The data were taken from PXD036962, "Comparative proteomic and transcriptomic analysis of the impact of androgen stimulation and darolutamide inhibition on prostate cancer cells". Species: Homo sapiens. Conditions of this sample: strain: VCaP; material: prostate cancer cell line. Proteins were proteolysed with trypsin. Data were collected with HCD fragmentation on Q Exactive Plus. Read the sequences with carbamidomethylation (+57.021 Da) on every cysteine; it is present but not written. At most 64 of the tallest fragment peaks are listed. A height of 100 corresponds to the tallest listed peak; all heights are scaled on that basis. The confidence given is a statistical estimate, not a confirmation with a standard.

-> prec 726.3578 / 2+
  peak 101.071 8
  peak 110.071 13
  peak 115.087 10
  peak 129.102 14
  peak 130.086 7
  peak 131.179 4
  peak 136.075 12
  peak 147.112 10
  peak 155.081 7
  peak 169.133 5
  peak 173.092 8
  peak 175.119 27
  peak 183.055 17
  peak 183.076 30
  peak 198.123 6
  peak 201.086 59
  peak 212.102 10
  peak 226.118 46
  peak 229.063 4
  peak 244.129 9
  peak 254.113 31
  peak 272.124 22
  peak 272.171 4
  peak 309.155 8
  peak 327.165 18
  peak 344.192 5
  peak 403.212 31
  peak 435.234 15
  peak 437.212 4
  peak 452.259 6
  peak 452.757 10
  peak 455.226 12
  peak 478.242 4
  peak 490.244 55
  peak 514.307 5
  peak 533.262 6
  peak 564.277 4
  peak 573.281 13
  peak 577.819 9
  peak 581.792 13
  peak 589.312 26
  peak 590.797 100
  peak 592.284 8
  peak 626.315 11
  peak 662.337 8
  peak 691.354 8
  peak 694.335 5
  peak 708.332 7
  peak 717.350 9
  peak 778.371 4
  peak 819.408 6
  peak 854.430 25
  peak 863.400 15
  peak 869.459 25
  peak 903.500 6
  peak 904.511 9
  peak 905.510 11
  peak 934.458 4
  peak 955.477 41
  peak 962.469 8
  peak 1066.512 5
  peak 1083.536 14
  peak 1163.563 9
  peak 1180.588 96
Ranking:
#1 (fo)-ATAPQTQHVSPMR (likely)
Identified fragments: y10^2 (590.80) | y10 (1180.59) | b2 (201.09) | y4 (490.24) | internal-PQ (226.12) | y8 (955.48) | y3 (403.21) | b3-H2O (254.11) | b2-H2O (183.08) | y1 (175.12) | y5 (589.31) | y7 (854.43) | b3 (272.12) | internal-PQT (327.17) | b8 (863.40) | y9 (1083.54) | y10-H2O^2 (581.79) | imm H (110.07) | internal-PQTQ (455.23) | y11^2 (626.32) | y10-NH3 (1163.56) | a3 (244.13) | precursor-H2O^2 (717.35) | internal-PQT-H2O (309.16) | internal-PQTQHV (691.35) | internal-PQTQH (592.28) | a2 (173.09) | b9 (962.47) | imm Q (101.07) | b7-H2O (708.33) | y9-H2O^2 (533.26) | internal-PQ-CO (198.12) | y9-NH3 (1066.51) | y8^2 (478.24)